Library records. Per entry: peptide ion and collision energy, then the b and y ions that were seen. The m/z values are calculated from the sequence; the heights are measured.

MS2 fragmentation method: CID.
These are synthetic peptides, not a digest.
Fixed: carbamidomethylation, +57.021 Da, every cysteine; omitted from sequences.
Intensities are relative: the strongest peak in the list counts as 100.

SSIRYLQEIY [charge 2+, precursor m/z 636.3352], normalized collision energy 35
295.17 ... 2 (y2)
424.21 ... 3 (y3)
444.26 ... 2 (b4)
489.26 ... 36 (b8^2+)
545.80 ... 100 (b9^2+)
552.27 ... 4 (y4)
607.32 ... 1 (b5)
720.40 ... 7 (b6)
828.41 ... 1 (y6)
848.46 ... 9 (b7)
977.51 ... 26 (b8)
1090.59 ... 8 (b9)

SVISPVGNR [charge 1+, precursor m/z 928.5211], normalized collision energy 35
289.16 ... 6 (y2)
300.19 ... 4 (b3)
346.18 ... 10 (y3)
387.22 ... 14 (b4)
445.25 ... 7 (y4)
484.28 ... 13 (b5)
542.30 ... 100 (y5)
583.34 ... 19 (b6)
629.34 ... 53 (y6)
640.37 ... 11 (b7)
742.42 ... 29 (y7)
754.41 ... 16 (b8)
841.49 ... 10 (y8)

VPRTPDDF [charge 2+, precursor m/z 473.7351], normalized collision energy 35
166.09 ... 16 (y1)
197.13 ... 3 (b2)
281.11 ... 15 (y2)
333.68 ... 5 (b6^2+)
353.23 ... 4 (b3)
391.20 ... 71 (b7^2+)
396.14 ... 2 (y3)
424.20 ... 100 (y7^2+)
454.28 ... 10 (b4)
493.19 ... 8 (y4)
594.24 ... 4 (y5)
666.36 ... 25 (b6)
750.34 ... 13 (y6)
781.38 ... 39 (b7)
847.39 ... 25 (y7)